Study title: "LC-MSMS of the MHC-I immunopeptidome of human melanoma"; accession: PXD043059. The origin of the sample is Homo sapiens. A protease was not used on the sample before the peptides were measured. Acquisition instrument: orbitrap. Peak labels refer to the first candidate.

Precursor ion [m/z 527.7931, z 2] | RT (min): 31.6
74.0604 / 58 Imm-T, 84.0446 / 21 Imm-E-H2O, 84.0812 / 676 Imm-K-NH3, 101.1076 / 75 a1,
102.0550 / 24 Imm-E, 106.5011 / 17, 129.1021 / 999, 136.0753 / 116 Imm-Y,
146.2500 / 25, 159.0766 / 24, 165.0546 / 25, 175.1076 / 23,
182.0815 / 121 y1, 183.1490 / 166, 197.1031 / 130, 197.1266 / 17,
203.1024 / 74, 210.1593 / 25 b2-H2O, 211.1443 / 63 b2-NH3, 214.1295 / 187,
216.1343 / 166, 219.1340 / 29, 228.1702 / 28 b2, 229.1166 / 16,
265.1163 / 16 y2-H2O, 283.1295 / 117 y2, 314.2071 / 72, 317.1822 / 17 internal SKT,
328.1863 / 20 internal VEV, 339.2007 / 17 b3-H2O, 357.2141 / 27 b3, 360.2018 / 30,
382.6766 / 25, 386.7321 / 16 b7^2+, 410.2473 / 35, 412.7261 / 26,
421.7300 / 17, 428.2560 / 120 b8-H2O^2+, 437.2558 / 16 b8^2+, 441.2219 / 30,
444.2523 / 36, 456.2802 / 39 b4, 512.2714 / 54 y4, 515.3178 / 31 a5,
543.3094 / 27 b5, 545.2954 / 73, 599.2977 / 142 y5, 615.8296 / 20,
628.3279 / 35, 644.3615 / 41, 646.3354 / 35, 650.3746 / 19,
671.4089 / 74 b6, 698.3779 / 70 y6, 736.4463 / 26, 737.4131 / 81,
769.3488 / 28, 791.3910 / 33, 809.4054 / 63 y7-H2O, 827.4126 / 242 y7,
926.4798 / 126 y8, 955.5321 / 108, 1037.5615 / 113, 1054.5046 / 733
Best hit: KVEVSKTTY (secure)
Mods: none | Monoisotopic mass: 1053.5706 Da | Precursor mass error: +1.0 ppm | Matched intensity: 41% | Cleavages seen: 8 of 8 | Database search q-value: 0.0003 | Source protein: Neuron navigator 2 (NAV2, Q8IVL1) | Organism: Homo sapiens | Precursor neutral mass: 1053.572 Da | Residues the ladder does not order: none